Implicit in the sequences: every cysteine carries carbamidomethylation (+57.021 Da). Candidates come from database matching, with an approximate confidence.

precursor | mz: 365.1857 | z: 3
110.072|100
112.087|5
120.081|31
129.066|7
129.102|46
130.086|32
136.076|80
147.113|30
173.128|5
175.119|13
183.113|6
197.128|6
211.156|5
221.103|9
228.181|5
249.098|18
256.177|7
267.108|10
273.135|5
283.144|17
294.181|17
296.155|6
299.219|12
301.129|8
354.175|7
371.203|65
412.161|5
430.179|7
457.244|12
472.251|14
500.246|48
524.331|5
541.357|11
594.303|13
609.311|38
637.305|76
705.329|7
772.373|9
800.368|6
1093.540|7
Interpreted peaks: 147.113 [y1], 294.181 [y2], 457.244 [y3], 594.303 [y4], 256.177 [b2], 371.203 [b3], 500.246 [b4], 637.305 [b5], 800.368 [b6], 129.102 [y1-H2O], 130.086 [y1-NH3], 705.329 [y5-H2O], 120.081 [b2-NH3(2+)], 354.175 [b3-NH3], 228.181 [a2], 472.251 [a4], 609.311 [a5], 772.373 [a6], 1093.540 [precursor], 249.098 [EH-H2O internal], 267.108 [EH internal], 273.135 [HY-CO internal], 301.129 [HY internal], 110.072 [immonium H], 112.087 [immonium R-NH3], 136.076 [immonium Y]
Possible peptides: {"RVDEHYFK": "very high, 99%"}
Mods: none | Theoretical neutral mass: 1092.5352 Da | Backbone bonds with an ion: 6 of 7 | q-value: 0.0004 | Source protein: SFRICE_009590 (SFRICE_009590, A0A2H1V5Z4) | Position in protein: 273-280 | Species: Spodoptera frugiperda | Measured neutral mass: 1092.535 Da

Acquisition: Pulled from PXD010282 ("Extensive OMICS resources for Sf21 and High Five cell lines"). Species listed for the study: Spodoptera frugiperda and Trichoplusia ni. Cleaved with trypsin. Multiply charged fragments may be listed at their singly charged m/z, since the data were charge-deconvoluted.